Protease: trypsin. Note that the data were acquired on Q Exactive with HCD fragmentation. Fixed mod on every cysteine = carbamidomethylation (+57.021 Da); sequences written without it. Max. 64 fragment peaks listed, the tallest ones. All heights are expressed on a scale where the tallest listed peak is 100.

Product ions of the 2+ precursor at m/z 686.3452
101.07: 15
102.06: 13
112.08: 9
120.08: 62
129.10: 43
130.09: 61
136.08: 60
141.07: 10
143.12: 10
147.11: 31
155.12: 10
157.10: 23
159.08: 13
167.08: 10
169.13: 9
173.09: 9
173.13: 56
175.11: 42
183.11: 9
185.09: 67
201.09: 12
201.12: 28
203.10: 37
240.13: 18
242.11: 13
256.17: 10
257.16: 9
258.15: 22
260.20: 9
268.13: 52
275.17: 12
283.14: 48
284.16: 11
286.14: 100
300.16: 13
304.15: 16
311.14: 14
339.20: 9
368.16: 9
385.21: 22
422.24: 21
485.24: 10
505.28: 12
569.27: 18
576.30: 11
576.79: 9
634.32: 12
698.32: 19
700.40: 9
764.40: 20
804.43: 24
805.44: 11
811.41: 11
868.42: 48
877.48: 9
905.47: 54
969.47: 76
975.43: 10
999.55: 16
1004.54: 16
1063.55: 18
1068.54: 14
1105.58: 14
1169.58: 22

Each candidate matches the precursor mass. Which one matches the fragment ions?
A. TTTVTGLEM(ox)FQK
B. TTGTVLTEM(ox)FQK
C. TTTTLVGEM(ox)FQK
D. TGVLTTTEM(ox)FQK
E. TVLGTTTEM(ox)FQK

TTTVTGLEM(ox)FQK, candidate A. b and y ion matches: 12 for A, 7 for B, 9 for C, 7 for D and 6 for E.

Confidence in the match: high, 99%
Marked peaks:
147.11 → y1 +K
275.17 → y2 +Q
422.24 → y3 +F
569.27 → y4 +M(ox)
698.32 → y5 +E
868.42 → y7 +GL
969.47 → y8 +T
485.24 → y8++
1068.54 → y9 +V
1169.58 → y10 +T
203.10 → b2 +TT
304.15 → b3 +T
129.10 → y1-H2O
130.09 → y1-NH3
257.16 → y2-H2O
258.15 → y2-NH3
505.28 → y4-CH4SO
634.32 → y5-CH4SO
804.43 → y7-CH4SO
905.47 → y8-CH4SO
1004.54 → y9-CH4SO
1105.58 → y10-CH4SO
576.30 → y10-H2O++
576.79 → y10-NH3++
185.09 → b2-H2O
286.14 → b3-H2O
385.21 → b4-H2O
175.11 → a2
141.07 → TG-H2O internal
159.08 → TG internal
173.13 → TV-CO internal
183.11 → TV-H2O internal
201.12 → TV internal
300.16 → GLE internal
101.07 → imm Q
102.06 → imm E
120.08 → imm F
Probably mixed in: FYGEITQQM(ox)LK (2+, m/z 687.34): y2 260.20, b2 311.14, b3 368.16, y6 764.40, y7 877.48, y9 1063.55